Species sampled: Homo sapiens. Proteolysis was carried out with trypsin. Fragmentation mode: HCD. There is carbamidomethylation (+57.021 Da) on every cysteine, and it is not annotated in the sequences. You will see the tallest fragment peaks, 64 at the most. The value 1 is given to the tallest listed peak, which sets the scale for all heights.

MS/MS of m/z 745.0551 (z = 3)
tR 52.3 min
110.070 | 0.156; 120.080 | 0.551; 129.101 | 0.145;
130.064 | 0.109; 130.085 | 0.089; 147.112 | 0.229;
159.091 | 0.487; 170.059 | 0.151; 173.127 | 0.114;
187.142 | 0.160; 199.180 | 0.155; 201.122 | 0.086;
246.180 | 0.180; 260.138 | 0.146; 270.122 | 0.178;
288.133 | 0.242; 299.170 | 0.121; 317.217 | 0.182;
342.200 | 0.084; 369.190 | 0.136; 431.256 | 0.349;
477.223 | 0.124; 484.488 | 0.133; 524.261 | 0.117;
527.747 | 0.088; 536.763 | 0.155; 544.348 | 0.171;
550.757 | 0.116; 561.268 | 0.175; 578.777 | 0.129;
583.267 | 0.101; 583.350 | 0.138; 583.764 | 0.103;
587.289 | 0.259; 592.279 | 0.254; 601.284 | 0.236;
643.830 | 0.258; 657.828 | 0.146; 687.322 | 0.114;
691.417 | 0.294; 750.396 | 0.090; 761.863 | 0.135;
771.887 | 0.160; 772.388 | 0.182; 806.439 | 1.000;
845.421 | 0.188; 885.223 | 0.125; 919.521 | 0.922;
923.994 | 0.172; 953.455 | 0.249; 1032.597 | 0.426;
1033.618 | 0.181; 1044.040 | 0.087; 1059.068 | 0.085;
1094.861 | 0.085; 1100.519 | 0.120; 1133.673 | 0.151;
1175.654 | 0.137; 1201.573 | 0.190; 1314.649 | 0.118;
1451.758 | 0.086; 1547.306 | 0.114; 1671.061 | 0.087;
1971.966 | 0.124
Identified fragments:
806.439  y7+
919.521  y8+
120.080  imm(F)
159.091  imm(W)
1032.597  y9+
431.256  y4+
691.417  y6+
592.279  b10-H2O++
953.455  b8+
288.133  b2+
601.284  b10++
147.112  y1+
1201.573  b10+
845.421  b14++
317.217  y3+
772.388  b13++ M+1
246.180  y2+
270.122  b2-H2O+
923.994  y16++
544.348  y5+
771.887  b13++
110.070  imm(H)
1133.673  y10+
260.138  a2+
657.828  b11++
129.101  y1-H2O+
369.190  b3-H2O+
477.223  b8++
299.170  int(INA)
1100.519  b9+
1314.649  b11+
524.261  b4+
550.757  b9++
173.127  int(TV-CO)
130.085  y1-NH3+
1044.040  b18++
201.122  int(TV)
342.200  int(LLD)
Interpretation: WTVHGKEDFTLLDFINAVK
ID confidence: 0.90
Other candidates: none
Molecular formula: C105H157N25O29; Monoisotopic mass: 2232.1579 Da; Mass error: -6.5 ppm; Organism: Homo sapiens; Residues the ladder does not order: W1-T2, G5-D8